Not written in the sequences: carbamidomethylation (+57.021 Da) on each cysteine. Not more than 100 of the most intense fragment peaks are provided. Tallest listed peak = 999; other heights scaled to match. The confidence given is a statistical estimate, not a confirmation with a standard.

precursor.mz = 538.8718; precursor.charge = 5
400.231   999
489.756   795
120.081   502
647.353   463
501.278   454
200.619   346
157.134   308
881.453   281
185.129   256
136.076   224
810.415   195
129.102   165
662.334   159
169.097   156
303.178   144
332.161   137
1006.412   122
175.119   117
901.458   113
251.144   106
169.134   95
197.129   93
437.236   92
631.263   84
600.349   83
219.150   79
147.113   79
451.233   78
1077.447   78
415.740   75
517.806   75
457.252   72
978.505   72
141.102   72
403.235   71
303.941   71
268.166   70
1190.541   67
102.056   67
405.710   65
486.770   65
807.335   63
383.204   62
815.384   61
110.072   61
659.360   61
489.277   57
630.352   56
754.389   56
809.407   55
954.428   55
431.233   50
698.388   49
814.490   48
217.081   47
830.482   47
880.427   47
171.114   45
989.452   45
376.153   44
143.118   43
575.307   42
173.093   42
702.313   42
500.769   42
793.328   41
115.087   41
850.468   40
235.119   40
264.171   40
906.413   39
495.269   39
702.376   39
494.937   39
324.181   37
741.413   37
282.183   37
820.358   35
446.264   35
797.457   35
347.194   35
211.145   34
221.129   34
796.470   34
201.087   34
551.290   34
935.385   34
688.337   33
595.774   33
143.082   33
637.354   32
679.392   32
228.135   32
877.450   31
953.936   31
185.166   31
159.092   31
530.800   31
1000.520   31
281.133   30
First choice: LAADNSKDPYDPHKVYEFVTPGAR, 0.90
Molecular formula: C121H180N32O38
Monoisotopic mass: 2689.3136 Da
Bond coverage: 9 of 23
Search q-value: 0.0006
Protein's organism: Mus musculus
Order taken from the database: L1-A2, A3-D8, P9-D11, H13-F18, G22-A23
Labelled peaks:
- 175.119: y1
- 303.178: y3
- 400.231: y4
- 200.619: y4++
- 501.278: y5
- 251.144: y5++
- 600.349: y6
- 702.376: y12++
- 185.129: b2
- 815.384: b8
- 1190.541: b11
- 595.774: b11++
- 383.204: y4-NH3
- 157.134: a2
- 376.153: DPY internal
- 754.389: PHKVYE internal
- 102.056: imm E
- 110.072: imm H
- 120.081: imm F
- 136.076: imm Y
Probably co-isolated: VPAYPEVFR [z=2] - b2 197.129, b3 268.166, b4 431.233, y5 647.353, y6 810.415, y7 881.453, y8 978.505

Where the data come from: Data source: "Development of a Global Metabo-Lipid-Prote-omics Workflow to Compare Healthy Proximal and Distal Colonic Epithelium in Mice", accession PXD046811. Sample species: Mus musculus. Protease: trypsin. Tandem mass spectra were obtained on Q Exactive HF-X by means of HCD fragmentation.